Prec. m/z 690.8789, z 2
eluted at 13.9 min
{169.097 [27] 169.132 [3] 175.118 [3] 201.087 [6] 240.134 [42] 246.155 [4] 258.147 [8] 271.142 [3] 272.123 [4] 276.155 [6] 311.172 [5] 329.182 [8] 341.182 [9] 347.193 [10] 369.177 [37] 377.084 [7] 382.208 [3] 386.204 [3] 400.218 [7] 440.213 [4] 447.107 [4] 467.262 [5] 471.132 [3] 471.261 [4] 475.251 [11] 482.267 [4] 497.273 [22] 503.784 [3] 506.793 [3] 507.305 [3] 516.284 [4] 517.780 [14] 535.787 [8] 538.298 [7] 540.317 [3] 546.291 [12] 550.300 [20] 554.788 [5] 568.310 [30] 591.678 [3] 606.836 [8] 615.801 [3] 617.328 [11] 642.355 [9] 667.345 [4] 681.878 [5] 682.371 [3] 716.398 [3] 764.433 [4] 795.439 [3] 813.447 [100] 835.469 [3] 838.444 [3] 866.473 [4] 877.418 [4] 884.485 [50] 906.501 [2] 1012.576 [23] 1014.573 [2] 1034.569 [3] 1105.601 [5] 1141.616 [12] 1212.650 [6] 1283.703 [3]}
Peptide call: PAAEKAPVAAGAAEK [99%]
PTMs: none
Chemical formula: C60H101N17O20
Precursor error: +1.7 ppm
Bond coverage: 13 of 14
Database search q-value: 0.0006
Protein: Histone H2B (H2b, A2IBL2)
Position in protein: 14-28
Precursor neutral mass: 1379.743 Da
Order taken from the database: E14-K15
Fragment matches: 813.45 -> y9, 884.49 -> y10, 240.13 -> b3, 369.18 -> b4, 568.31 -> b6, 169.10 -> b2, 1012.58 -> y11, 497.27 -> b5, 550.30 -> b6-H2O, 517.78 -> b12++, 1141.62 -> y12, 546.29 -> y6, 475.25 -> y5, 617.33 -> y7, 347.19 -> y3, 341.18 -> a4, 642.36 -> y14++, 258.15 -> y2-H2O, 606.84 -> y13++, 329.18 -> y3-H2O, 400.22 -> y4-H2O, 201.09 -> int(AE), 1212.65 -> y13, 276.16 -> y2, 681.88 -> parent-H2O++, 467.26 -> int(PVAAGA), 1105.60 -> b13, 272.12 -> int(AAE), 482.27 -> b11++, 764.43 -> b8, 866.47 -> y10-H2O, 1034.57 -> b12, 506.79 -> y11++, 795.44 -> y9-H2O, 540.32 -> a6, 682.37 -> parent-NH3++, 1283.70 -> y14, 835.47 -> b9, 271.14 -> int(AAGA), 716.40 -> y8, 906.50 -> b10

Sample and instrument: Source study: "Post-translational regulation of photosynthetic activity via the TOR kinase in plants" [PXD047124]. The sample comes from Nicotiana benthamiana. Sample details: material: leaf; treatment: AZD-8055 (TOR inhibitor); dose: 10 µM. Protein digestion was performed with trypsin. Fragmentation was carried out by HCD, with Q Exactive as the instrument.